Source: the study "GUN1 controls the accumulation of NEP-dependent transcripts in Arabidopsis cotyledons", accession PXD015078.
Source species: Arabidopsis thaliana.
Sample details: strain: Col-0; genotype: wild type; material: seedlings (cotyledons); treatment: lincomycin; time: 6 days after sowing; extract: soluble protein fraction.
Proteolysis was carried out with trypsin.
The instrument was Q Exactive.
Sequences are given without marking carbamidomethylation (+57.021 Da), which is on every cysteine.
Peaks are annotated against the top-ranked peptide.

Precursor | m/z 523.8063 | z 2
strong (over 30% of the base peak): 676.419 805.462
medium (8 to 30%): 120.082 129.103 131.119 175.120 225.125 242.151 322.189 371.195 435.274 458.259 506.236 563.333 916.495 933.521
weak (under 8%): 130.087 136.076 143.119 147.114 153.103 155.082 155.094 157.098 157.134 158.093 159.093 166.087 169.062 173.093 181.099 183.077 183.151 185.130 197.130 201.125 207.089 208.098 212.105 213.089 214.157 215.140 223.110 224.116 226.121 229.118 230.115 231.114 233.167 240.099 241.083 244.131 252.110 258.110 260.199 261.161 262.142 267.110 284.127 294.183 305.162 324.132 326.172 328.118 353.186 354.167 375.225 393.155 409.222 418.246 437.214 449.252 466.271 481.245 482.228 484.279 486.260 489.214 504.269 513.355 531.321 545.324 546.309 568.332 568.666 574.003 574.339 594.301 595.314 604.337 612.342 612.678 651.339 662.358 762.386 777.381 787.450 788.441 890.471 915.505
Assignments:
mz,ion
175.120,y1 +R
322.189,y2 +F
435.274,y3 +L
563.333,y4 +Q
676.419,y5 +I
805.462,y6 +E
933.521,y7 +Q
242.151,b2 +IQ
371.195,b3 +E
484.279,b4 +I
612.342,b5 +Q
158.093,y1-NH3
305.162,y2-NH3
418.246,y3-NH3
545.324,y4-H2O
546.309,y4-NH3
787.450,y6-H2O
788.441,y6-NH3
915.505,y7-H2O
916.495,y7-NH3
458.259,y7-H2O^2
225.125,b2-NH3
353.186,b3-H2O
354.167,b3-NH3
466.271,b4-H2O
595.314,b5-NH3
214.157,a2
230.115,int QE-CO
233.167,int LF-CO
240.099,int QE-H2O
258.110,int QE
261.161,int LF
120.082,imm F
Proposed sequence: IQEIQLFR (confident, 99%)
Mods: none
Molecular formula: C48H79N13O13
Precursor error: +5.7 ppm
Matched intensity: 67%
Bond coverage: 7 of 7
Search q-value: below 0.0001
Observed mass: 1045.598 Da
Order not shown by the fragments: none